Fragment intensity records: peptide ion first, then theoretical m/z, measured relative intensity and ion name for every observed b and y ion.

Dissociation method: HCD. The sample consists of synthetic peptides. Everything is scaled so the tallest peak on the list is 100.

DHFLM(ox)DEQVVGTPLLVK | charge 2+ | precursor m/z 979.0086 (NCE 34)
(253.093, 100%) b2
(400.162, 73%) b3
(569.402, 44%) y5
(1032.409, 20%) b8
(1131.478, 20%) b9
(727.471, 19%) y7
(246.181, 18%) y2
(513.246, 15%) b4
(826.540, 14%) y8
(359.265, 13%) y3
(147.113, 12%) y1
(904.351, 9%) b7
(1230.546, 9%) b10
(566.242, 8%) b9++
(660.281, 7%) b5
(775.308, 7%) b6
(1297.736, 7%) y12
(516.708, 6%) b8++
(925.608, 6%) y9
(1182.709, 6%) y11
(1388.615, 6%) b12
(670.450, 5%) y6
(615.777, 4%) b10++
(1053.667, 4%) y10
(1444.772, 4%) y13
(1557.856, 4%) y14
(1287.567, 3%) b11
(472.349, 2%) y4
(644.287, 2%) b11++
(694.811, 2%) b12++
(743.338, 2%) b13++
(1598.752, 2%) b14
(1704.924, 2%) y15

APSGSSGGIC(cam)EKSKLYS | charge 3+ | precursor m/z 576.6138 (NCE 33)
(780.372, 100%) y15++
(169.097, 87%) b2
(269.113, 77%) y2
(736.856, 52%) y14++
(1014.492, 33%) y8
(664.829, 30%) y12++
(621.313, 28%) y11++
(714.342, 23%) b9
(725.419, 22%) y6
(507.750, 20%) y8++
(708.345, 20%) y13++
(597.324, 19%) y5
(106.050, 17%) y1
(256.129, 17%) b3
(510.292, 17%) y4
(601.258, 17%) b8
(828.898, 14%) y16++
(854.462, 14%) y7
(592.803, 11%) y10++
(313.151, 8%) b4
(1241.620, 8%) y11
(400.183, 6%) b5
(564.292, 6%) y9++
(730.364, 6%) b15++
(1184.598, 6%) y10
(382.197, 5%) y3
(673.822, 5%) b14++
(363.213, 3%) y6++
(1127.577, 3%) y9
(1328.651, 3%) y12

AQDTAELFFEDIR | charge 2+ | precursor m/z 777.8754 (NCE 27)
(1355.648, 100%) y11
(826.409, 88%) y6
(1068.536, 80%) y8
(939.493, 72%) y7
(200.103, 62%) b2
(679.341, 50%) y5
(1139.573, 49%) y9
(288.203, 45%) y2
(1240.621, 41%) y10
(315.130, 29%) b3
(532.273, 21%) y4
(175.119, 20%) y1
(416.178, 18%) b4
(403.230, 14%) y3
(487.215, 13%) b5
(616.257, 12%) b6
(876.410, 12%) b8
(729.341, 10%) b7

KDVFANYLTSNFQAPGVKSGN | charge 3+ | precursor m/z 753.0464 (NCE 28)
(658.352, 100%) y7
(329.680, 45%) y7++
(729.389, 33%) y8
(405.209, 17%) y4
(561.299, 16%) y6
(838.409, 16%) b7
(700.846, 14%) b12++
(951.493, 13%) b8
(800.394, 10%) b14++
(857.448, 9%) y9
(133.061, 8%) y1
(1052.541, 8%) b9
(675.346, 7%) b6
(490.266, 6%) b4
(1253.616, 6%) b11
(791.897, 5%) y15++
(1004.516, 5%) y10
(244.129, 4%) b2
(343.198, 4%) b3
(504.278, 4%) y5
(526.774, 4%) b9++
(365.198, 3%) y8++
(419.708, 3%) b7++
(1139.573, 3%) b10
(1205.591, 3%) y12
(1034.529, 2%) b19++
(1118.559, 2%) y11
(1400.684, 2%) b12

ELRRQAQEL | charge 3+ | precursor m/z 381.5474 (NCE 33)
(441.749, 100%) b7++
(132.102, 54%) y1
(377.720, 50%) b6++
(506.270, 44%) b8++
(243.134, 21%) b2
(342.201, 18%) b5++
(278.172, 9%) b4++
(754.432, 6%) b6
(555.336, 5%) b4
(450.754, 4%) y7++

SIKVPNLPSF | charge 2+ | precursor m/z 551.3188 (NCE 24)
(350.171, 100%) y3
(752.466, 91%) b7
(901.514, 38%) y8
(428.287, 33%) b4
(674.351, 26%) y6
(773.419, 16%) y7
(201.123, 15%) b2
(425.263, 9%) b8++
(639.382, 9%) b6
(166.086, 7%) y1
(936.551, 7%) b9
(329.218, 6%) b3
(376.737, 6%) b7++
(463.255, 6%) y4
(468.779, 6%) b9++
(253.118, 3%) y2
(525.340, 2%) b5
(577.298, 1%) y5

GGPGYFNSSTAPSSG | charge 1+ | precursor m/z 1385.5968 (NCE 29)
(347.156, 100%) y4
(1039.448, 100%) b11
(579.256, 74%) b6
(1271.554, 39%) y13
(432.188, 38%) b5
(780.331, 31%) b8
(693.299, 29%) b7
(418.193, 26%) y5
(968.411, 23%) b10
(807.348, 17%) y9
(867.363, 16%) b9
(954.416, 14%) y10
(269.124, 11%) b4
(606.273, 8%) y7
(1223.533, 8%) b13
(1310.565, 6%) b14
(1136.501, 5%) b12
(212.103, 3%) b3
(1328.575, 3%) y14